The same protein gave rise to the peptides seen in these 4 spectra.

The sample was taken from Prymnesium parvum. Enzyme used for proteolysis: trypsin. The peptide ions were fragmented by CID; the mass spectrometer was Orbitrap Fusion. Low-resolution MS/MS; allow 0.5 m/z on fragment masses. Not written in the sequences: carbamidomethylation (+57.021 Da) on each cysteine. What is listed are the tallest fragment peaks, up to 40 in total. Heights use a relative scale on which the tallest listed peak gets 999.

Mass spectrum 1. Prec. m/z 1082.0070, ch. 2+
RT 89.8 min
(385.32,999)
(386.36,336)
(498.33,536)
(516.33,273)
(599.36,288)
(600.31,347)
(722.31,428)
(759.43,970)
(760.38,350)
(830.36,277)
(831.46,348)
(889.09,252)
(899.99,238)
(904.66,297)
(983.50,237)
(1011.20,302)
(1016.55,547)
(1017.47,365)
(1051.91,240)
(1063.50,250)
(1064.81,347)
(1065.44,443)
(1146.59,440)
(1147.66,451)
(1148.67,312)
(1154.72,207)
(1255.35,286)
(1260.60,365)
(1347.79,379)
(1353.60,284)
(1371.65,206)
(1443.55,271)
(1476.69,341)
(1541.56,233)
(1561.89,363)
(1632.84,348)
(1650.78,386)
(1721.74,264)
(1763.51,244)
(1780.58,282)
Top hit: EQEQSSQSLMNAACTLPLR - 0.99
Ions assigned:
385.32,y3
498.33,y4
599.36,y5
759.43,y6
830.36,y7
1146.59,y10
1561.89,y14
889.09,y16++
386.36,y3 M+1
760.38,y6 M+1

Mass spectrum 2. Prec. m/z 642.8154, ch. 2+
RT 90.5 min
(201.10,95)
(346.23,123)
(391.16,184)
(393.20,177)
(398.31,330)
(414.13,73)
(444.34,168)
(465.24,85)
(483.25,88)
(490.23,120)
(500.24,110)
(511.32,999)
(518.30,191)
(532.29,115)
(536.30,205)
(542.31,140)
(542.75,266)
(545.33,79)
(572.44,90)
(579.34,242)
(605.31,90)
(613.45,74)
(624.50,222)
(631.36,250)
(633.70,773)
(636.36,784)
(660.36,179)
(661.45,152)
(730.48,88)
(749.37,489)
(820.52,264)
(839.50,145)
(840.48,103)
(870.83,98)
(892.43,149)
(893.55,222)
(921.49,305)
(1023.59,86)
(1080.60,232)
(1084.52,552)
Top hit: VTYTALGWMDK - 0.99
Ions assigned:
393.20,y3
579.34,y4
636.36,y5
749.37,y6
820.52,y7
921.49,y8
1084.52,y9
542.75,y9++
201.10,b2
465.24,b4
536.30,b5
892.43,b8
1023.59,b9
346.23,b3-H2O
518.30,b5-H2O
631.36,b6-H2O
633.70,precursor-H2O++

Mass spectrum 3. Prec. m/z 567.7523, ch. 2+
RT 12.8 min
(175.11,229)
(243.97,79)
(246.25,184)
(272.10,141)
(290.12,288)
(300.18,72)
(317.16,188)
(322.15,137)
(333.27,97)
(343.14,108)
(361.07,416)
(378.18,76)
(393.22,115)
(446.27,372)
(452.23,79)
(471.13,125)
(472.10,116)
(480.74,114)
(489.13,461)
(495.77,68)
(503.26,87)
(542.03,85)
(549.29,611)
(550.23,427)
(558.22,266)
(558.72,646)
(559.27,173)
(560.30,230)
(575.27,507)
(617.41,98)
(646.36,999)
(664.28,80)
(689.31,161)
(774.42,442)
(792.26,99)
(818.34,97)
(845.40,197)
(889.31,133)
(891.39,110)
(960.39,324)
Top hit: SSDAQAEEAAR - 0.99
Ions assigned:
246.25,y2
317.16,y3
446.27,y4
575.27,y5
646.36,y6
774.42,y7
845.40,y8
960.39,y9
480.74,y9++
290.12,b3
361.07,b4
489.13,b5
560.30,b6
689.31,b7
818.34,b8
889.31,b9
300.18,y3-NH3
558.22,y5-NH3
272.10,b3-H2O
343.14,b4-H2O
471.13,b5-H2O
175.11,b2 or y1
558.72,precursor-H2O++

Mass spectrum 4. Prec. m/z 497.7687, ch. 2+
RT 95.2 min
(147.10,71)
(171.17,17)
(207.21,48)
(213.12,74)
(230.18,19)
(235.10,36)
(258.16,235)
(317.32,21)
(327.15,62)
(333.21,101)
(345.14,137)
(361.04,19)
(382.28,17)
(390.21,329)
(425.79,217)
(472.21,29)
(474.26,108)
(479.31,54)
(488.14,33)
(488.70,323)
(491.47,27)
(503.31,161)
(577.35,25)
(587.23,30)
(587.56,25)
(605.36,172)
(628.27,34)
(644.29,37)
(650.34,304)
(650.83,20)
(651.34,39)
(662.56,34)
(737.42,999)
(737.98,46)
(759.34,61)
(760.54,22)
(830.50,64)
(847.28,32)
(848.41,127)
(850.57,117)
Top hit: SGLSFIGWK - 0.99
Ions assigned:
147.10,y1
333.21,y2
390.21,y3
503.31,y4
650.34,y5
737.42,y6
850.57,y7
425.79,y7++
258.16,b3
345.14,b4
605.36,b6
848.41,b8
327.15,b4-H2O
474.26,b5-H2O
587.23,b6-H2O
644.29,b7-H2O
830.50,b8-H2O
230.18,a3
577.35,a6
488.70,precursor-H2O++

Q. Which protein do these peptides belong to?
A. Uncharacterized protein (AB1Y20_023197, A0AB34JER7).

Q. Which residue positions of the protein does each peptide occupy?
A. VTYTALGWMDK (580-590), SSDAQAEEAAR (934-944), EQEQSSQSLMNAACTLPLR (1128-1146), SGLSFIGWK (1222-1230).

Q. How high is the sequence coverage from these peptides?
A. Residue count: 50 covered of 1416 total (4%).